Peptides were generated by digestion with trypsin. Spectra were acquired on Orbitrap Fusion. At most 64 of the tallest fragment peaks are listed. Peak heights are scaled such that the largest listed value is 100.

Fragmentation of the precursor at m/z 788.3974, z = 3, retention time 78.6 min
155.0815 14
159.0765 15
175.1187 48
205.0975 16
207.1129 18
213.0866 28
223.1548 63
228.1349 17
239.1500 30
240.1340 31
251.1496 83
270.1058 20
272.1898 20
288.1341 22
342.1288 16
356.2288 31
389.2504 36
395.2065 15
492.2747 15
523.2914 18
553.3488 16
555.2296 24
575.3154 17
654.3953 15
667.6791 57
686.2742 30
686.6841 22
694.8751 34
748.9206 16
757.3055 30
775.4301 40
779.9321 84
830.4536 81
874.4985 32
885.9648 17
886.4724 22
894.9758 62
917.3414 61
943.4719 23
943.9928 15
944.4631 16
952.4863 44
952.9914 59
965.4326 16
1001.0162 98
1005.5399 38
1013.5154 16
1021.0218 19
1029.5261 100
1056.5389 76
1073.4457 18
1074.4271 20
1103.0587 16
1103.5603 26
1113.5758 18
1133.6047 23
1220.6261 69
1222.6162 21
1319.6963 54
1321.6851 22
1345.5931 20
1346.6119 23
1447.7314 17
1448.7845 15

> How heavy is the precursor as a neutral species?
From (m/z − 1.00728) × 3 we get 2362.170 Da.

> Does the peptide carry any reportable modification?
No reportable modification.

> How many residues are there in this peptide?
It has 21 residues.

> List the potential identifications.
ASFGPDETGLTLEERKELQSR
Conf.: 99%

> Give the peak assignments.
159.0765: b2, 175.1187: y1, 270.1058: internal GPD, 288.1341: b3-18, 342.1288: internal PDE, 523.2914: y8(2+), 686.2742: b7-18, 686.6841: y18(3+), 694.8751: y11(2+), 779.9321: y13(2+), 830.4536: y14(2+), 885.9648: y15-18(2+), 886.4724: y15-18(2+) iso1, 894.9758: y15(2+), 952.4863: y16(2+), 952.9914: y16(2+) iso1, 1001.0162: y17(2+), 1021.0218: y18-17(2+), 1029.5261: y18(2+), 1103.0587: y19(2+), 1103.5603: y19(2+) iso1
Apparently also in the isolation window: KQVSQMVTVADLTR (2+), giving 356.2288: b3, 389.2504: y3, 575.3154: y5, 775.4301: y7, 874.4985: y8, 1005.5399: y9, 1133.6047: y10, 1220.6261: y11, 1319.6963: y12